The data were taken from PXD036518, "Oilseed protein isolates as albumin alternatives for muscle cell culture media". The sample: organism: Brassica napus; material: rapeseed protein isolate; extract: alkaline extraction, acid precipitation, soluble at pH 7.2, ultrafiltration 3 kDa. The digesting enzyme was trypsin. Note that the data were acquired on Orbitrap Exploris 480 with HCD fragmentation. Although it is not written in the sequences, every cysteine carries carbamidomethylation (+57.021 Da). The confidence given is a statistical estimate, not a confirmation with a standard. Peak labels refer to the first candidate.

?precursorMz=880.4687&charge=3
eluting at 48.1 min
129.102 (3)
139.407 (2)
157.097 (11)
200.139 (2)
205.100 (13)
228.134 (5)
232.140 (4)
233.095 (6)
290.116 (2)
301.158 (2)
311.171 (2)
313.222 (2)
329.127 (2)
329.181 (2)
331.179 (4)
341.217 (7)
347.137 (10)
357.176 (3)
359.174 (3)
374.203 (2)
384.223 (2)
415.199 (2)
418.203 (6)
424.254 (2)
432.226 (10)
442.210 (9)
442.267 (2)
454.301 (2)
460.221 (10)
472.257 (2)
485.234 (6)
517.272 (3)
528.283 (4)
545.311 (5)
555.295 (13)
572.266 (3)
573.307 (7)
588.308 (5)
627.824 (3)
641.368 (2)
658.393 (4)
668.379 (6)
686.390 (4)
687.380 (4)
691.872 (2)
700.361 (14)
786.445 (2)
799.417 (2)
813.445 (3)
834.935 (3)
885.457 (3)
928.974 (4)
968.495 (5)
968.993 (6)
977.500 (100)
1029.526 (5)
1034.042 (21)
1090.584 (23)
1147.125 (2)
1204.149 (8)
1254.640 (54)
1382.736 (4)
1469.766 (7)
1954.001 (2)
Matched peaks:
mz,ion
232.140,y2 +GR
418.203,y4 +GE
517.272,y5 +V
588.308,y6 +A
687.380,y7 +V
786.445,y8 +V
1029.526,y11 +GGE
1254.640,y13 +PQ
627.824,y13++
1382.736,y14 +K
691.872,y14++
1469.766,y15 +S
799.417,y16++ +Q
834.935,y17++ +A
885.457,y18++ +T
928.974,y19++ +S
1954.001,y20 +P
977.500,y20++
1034.042,y21++ +L
1090.584,y22++ +L
1147.125,y23++ +I
1204.149,y25++ +GG
233.095,b2 +TM
290.116,b3 +G
347.137,b4 +G
460.221,b5 +I
573.307,b6 +L
686.390,b7 +L
968.993,y20-NH3++
329.127,b4-H2O
442.210,b5-H2O
555.295,b6-H2O
668.379,b7-H2O
968.495,b20-NH3++
205.100,a2
432.226,a5
545.311,a6
658.393,a7
129.102,int VG-CO
157.097,int VG
228.134,int GGI
341.217,int GGIL
357.176,int PSTA
359.174,int MGGI
485.234,int PSTAQ
572.266,int PSTAQS
Putative IDs:
  TMGGILLPSTAQSKPQGGEVVAVGEGR | 0.99
Mods: none; Molecular formula: C112H191N33O38S; Theoretical neutral mass: 2638.3748 Da; Share of listed intensity explained: 88%; Bond coverage: 20 of 26; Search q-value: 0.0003; Observed mass: 2638.384 Da; Order taken from the database: T1-M2, P15-Q16, G17-E19, G24-E25, G26-R27